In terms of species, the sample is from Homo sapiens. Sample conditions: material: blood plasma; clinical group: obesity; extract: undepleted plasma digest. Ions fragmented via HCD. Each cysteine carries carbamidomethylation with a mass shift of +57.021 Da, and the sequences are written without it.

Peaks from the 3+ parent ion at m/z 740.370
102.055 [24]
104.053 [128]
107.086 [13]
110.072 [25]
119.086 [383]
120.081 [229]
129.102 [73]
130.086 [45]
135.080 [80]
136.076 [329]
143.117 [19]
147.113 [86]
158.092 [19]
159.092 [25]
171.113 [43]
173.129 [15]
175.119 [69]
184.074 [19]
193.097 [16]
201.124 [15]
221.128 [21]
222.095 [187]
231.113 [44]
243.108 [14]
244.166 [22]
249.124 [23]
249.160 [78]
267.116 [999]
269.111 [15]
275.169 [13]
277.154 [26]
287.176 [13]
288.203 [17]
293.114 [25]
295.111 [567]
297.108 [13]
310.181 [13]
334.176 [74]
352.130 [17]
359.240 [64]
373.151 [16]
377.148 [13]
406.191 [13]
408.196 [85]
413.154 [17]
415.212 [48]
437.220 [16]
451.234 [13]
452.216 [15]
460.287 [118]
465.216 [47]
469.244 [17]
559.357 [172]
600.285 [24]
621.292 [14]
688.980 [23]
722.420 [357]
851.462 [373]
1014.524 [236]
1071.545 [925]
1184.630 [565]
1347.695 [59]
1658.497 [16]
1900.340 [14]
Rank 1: [+42.0106]-PRMDAKMYLGYEYVTAIR
Posterior probability: 98%
Competing matches: nothing close
PTMs: acetylation on the N-terminus
Formula: C100H155N25O28S2
Calculated monoisotopic mass: 2218.0915 Da
Explained intensity: 77%
Backbone bonds with an ion: 11 of 17
Source protein: Serotransferrin (TF, P02787)
Location: 326-343
Observed mass: 2218.088 Da
Order taken from the database: P1-M7
Ions assigned:
102.055 [24] = Imm-E
104.053 [128] = Imm-M
107.086 [13] = unassigned
110.072 [25] = unassigned
119.086 [383] = unassigned
120.081 [229] = unassigned
129.102 [73] = unassigned
130.086 [45] = unassigned
135.080 [80] = unassigned
136.076 [329] = Imm-Y
143.117 [19] = LG-CO internal
147.113 [86] = unassigned
158.092 [19] = y1-NH3
159.092 [25] = unassigned
171.113 [43] = LG internal
173.129 [15] = VT-CO internal
175.119 [69] = y1
184.074 [19] = unassigned
193.097 [16] = unassigned
201.124 [15] = VT internal
221.128 [21] = unassigned
222.095 [187] = unassigned
231.113 [44] = unassigned
243.108 [14] = unassigned
244.166 [22] = unassigned
249.124 [23] = unassigned
249.160 [78] = YL-CO internal
267.116 [999] = MY-CO internal
269.111 [15] = unassigned
275.169 [13] = unassigned
277.154 [26] = YL internal
287.176 [13] = unassigned
288.203 [17] = y2
293.114 [25] = YE internal
295.111 [567] = MY internal
297.108 [13] = unassigned
310.181 [13] = unassigned
334.176 [74] = YLG internal
352.130 [17] = unassigned
359.240 [64] = y3
373.151 [16] = unassigned
377.148 [13] = unassigned
406.191 [13] = unassigned
408.196 [85] = MYL internal
413.154 [17] = unassigned
415.212 [48] = unassigned
437.220 [16] = unassigned
451.234 [13] = unassigned
452.216 [15] = unassigned
460.287 [118] = y4
465.216 [47] = MYLG internal
469.244 [17] = unassigned
559.357 [172] = y5
600.285 [24] = unassigned
621.292 [14] = unassigned
688.980 [23] = unassigned
722.420 [357] = y6
851.462 [373] = y7
1014.524 [236] = y8
1071.545 [925] = y9
1184.630 [565] = y10
1347.695 [59] = y11
1658.497 [16] = unassigned
1900.340 [14] = unassigned